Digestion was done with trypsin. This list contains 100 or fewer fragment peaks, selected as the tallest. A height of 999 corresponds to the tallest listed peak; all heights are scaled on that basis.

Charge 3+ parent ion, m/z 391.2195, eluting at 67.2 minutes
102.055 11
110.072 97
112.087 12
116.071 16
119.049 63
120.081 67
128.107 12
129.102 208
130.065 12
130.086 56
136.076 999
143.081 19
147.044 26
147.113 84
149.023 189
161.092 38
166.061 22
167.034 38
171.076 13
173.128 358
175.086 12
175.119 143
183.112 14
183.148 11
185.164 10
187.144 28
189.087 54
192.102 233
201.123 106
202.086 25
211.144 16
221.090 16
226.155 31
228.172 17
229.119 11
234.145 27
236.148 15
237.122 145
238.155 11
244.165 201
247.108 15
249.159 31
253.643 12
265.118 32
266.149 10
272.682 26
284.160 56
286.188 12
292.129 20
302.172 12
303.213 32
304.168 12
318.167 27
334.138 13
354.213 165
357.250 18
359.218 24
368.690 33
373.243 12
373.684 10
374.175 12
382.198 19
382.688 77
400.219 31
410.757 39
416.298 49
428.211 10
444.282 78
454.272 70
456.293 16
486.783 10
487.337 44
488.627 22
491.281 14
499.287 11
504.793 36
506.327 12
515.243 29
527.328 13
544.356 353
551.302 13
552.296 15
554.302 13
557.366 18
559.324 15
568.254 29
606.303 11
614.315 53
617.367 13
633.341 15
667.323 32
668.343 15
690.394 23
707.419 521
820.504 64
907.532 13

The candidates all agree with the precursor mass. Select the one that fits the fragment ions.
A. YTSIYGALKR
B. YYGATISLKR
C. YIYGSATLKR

Candidate A.

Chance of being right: 0.99
Peak annotations:
112.09 → immonium R-NH3
136.08 → immonium Y
161.09 → internal-TS-CO
171.08 → internal-TS-H2O
173.13 → internal-SI-CO
175.12 → y1
183.11 → internal-SI-H2O
189.09 → internal-TS
201.12 → internal-SI
221.09 → internal-YG
237.12 → a2
247.11 → b2-H2O
265.12 → b2
272.68 → y5 2+
284.16 → internal-TSI-H2O
286.19 → y2-NH3
292.13 → internal-YGA
302.17 → internal-TSI
303.21 → y2
334.14 → b3-H2O
354.21 → y6 2+
410.76 → y7 2+
416.30 → y3
454.27 → y8 2+
487.34 → y4
504.79 → y9 2+
527.33 → y5-NH3
544.36 → y5
690.39 → y6-NH3
707.42 → y6
820.50 → y7
907.53 → y8